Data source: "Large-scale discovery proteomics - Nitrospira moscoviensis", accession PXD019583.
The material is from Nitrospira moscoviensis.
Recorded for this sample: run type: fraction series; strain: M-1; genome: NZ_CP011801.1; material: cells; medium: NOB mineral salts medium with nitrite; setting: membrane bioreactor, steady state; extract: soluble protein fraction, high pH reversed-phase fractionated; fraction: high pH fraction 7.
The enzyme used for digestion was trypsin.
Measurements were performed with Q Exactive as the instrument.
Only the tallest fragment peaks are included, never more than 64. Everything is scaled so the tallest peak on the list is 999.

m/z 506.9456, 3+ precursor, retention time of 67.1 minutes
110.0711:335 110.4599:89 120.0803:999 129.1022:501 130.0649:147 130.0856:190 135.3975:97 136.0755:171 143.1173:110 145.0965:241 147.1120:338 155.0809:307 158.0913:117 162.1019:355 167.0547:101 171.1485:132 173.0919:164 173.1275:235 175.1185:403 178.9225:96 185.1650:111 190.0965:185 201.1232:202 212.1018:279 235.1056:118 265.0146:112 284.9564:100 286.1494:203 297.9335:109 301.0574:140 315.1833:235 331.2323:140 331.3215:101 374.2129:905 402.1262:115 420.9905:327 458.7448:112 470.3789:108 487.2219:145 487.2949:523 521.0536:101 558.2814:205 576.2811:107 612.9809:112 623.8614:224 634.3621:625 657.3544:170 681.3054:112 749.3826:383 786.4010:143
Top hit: VTKNDVLDFIAQR
Est. probability: 99%
Other contenders: none
Modifications: none | Molecular formula: C67H111N19O21 | Precursor error: -3.4 ppm | Share of listed intensity explained: 43% | Cleavages seen: 8 of 12 | Observed mass: 1517.815 Da | Residues whose order the peaks leave open: V1-T2, K3-D5, A11-Q12
Peak assignments:
110.0711 335 unassigned
110.4599 89 unassigned
120.0803 999 imm(F)
129.1022 501 unassigned
130.0649 147 unassigned
130.0856 190 unassigned
135.3975 97 unassigned
136.0755 171 unassigned
143.1173 110 unassigned
145.0965 241 unassigned
147.1120 338 unassigned
155.0809 307 unassigned
158.0913 117 y1-17
162.1019 355 unassigned
167.0547 101 unassigned
171.1485 132 unassigned
173.0919 164 unassigned
173.1275 235 a2
175.1185 403 y1
178.9225 96 unassigned
185.1650 111 unassigned
190.0965 185 unassigned
201.1232 202 b2
212.1018 279 unassigned
235.1056 118 unassigned
265.0146 112 unassigned
284.9564 100 unassigned
286.1494 203 y2-17
297.9335 109 unassigned
301.0574 140 unassigned
315.1833 235 unassigned
331.2323 140 unassigned
331.3215 101 unassigned
374.2129 905 y3
402.1262 115 unassigned
420.9905 327 unassigned
458.7448 112 unassigned
470.3789 108 unassigned
487.2219 145 unassigned
487.2949 523 y4
521.0536 101 unassigned
558.2814 205 b5
576.2811 107 unassigned
612.9809 112 unassigned
623.8614 224 unassigned
634.3621 625 y5
657.3544 170 b6
681.3054 112 unassigned
749.3826 383 y6
786.4010 143 unassigned